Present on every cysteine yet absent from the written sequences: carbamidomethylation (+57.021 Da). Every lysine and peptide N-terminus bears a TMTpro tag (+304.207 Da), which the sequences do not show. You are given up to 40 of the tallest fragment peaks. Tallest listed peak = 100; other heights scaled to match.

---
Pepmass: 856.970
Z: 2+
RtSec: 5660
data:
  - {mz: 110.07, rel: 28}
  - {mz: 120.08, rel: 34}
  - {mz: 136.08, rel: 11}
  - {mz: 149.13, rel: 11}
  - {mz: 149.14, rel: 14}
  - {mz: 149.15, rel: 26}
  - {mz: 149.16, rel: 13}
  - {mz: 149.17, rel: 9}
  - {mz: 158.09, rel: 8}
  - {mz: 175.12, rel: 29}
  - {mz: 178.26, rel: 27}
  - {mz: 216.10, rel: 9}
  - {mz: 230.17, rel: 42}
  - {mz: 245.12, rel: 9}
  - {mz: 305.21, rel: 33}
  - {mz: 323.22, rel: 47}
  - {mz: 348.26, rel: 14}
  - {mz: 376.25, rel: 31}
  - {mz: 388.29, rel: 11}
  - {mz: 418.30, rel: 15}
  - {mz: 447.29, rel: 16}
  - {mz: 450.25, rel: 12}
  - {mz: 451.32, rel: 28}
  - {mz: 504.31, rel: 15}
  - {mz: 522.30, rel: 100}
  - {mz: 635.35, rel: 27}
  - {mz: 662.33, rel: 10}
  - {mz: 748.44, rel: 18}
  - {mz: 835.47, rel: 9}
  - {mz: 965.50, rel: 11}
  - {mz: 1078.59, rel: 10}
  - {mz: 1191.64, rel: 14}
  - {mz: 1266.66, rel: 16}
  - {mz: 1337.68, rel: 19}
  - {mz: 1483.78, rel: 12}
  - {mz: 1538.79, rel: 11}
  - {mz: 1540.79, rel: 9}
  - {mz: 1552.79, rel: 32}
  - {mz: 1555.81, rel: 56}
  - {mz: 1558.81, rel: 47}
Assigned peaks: 175.12 is y1 +R; 522.30 is y4 +LFS; 965.50 is y8; 1078.59 is y9 +L; 1266.66 is y11 +GM; 1337.68 is y12 +A; 376.25 is b1 +A; 447.29 is b2 +A; 504.31 is b3 +G; 635.35 is b4 +M; 748.44 is b5 +L; 835.47 is b6 +S; 1191.64 is b9 +QLD; 158.09 is y1-NH3; 245.12 is y2-NH3; 348.26 is a1; 216.10 is int. SQ; 120.08 is imm. F; 305.21 is cleaved tag
Rank 1: AAGMLSQLDLFSR (0.99)
Modified residues: only the fixed ones; Calculated monoisotopic mass: 1711.9252 Da; Explained intensity: 47%; Protein: Immunoglobulin-binding protein 1 (Igbp1, Q61249); Residues: 53-65; Order not fixed by the main ion series: Q7-D9, L10-S12

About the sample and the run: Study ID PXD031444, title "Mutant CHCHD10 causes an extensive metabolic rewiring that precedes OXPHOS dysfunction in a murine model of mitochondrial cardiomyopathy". The sample originates from Mus musculus. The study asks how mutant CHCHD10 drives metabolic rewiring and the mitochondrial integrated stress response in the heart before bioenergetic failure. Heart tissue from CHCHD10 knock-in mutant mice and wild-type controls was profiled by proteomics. Recorded for this sample: material: heart. The enzyme used for digestion was trypsin. For these measurements the instrument was Orbitrap Fusion Lumos and fragmentation was done by HCD.